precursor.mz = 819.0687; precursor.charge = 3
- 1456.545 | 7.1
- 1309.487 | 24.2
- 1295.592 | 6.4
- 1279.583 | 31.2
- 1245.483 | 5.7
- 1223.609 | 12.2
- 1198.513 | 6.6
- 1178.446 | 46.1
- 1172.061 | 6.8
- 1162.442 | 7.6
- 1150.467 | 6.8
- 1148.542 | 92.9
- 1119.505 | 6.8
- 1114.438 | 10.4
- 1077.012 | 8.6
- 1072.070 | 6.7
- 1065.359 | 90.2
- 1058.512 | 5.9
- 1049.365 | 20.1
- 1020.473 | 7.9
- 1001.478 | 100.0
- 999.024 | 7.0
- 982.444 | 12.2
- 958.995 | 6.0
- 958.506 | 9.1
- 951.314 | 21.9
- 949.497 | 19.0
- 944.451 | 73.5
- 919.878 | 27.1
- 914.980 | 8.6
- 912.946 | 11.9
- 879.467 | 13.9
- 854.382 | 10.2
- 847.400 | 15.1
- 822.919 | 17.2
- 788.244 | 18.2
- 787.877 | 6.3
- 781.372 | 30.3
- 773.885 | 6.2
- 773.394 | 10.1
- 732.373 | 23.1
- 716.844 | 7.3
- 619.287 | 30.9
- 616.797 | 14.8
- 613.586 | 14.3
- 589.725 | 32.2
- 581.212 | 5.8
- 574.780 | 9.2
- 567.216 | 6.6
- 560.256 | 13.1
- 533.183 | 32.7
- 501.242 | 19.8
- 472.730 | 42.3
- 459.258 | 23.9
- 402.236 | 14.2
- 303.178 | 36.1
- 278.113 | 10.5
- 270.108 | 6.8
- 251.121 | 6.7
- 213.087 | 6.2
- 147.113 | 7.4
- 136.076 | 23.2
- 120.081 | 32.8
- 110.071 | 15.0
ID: IPEYQHLLNDIHQC[Carbamidomethyl]YLDQR, strong, 90%
Calculated monoisotopic mass: 2454.1750 Da
Matched intensity: 16%
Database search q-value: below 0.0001
Protein match: Conserved oligomeric Golgi complex subunit 3 (Cog3, Q8CI04)
Protein positions: 313-331
Neutral mass: 2454.184 Da
Order not fixed by the main ion series: P2-E3, Y4-Q5, H6-L7, L8-D10, C14-D17, Q18-R19
Interpreted peaks: y2 at 303.178, y18 3+ at 781.372, Imm-Y at 136.076, Imm-H at 110.071, y9 2+ at 616.797, y8 2+ at 560.256, b10 at 1223.609, y7 at 982.444, y14 2+ at 912.946, y6 at 854.382, b17 2+ at 1077.012, y8 at 1119.505, y12 2+ at 787.877, y16 2+ at 1058.512
Apparently also in the isolation window: DM[Oxidation]HGDSEYNIMFGPDIC[Carbamidomethyl]GPGTK (3+), giving y1 at 147.113, y4 at 402.236, y5 at 459.258, y6 at 619.287, y7 at 732.373, y8 at 847.400, y9 at 944.451, b8 at 951.314, y10 at 1001.478, b9 at 1065.359, y11 at 1148.542, b10 at 1178.446, y12 at 1279.583, b11 at 1309.487, b12 at 1456.545

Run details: The biological material was derived from Mus musculus. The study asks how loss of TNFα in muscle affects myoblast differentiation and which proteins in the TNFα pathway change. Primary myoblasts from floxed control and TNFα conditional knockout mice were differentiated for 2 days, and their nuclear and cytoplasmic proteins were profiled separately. Conditions of this sample: material: primary myoblasts; genotype: floxed control (Tnf flox); time: 2 days differentiation; extract: cytoplasmic protein fraction. The peptides result from digestion with trypsin. The mass spectrometer used was Orbitrap Exploris 480, with HCD as the fragmentation method.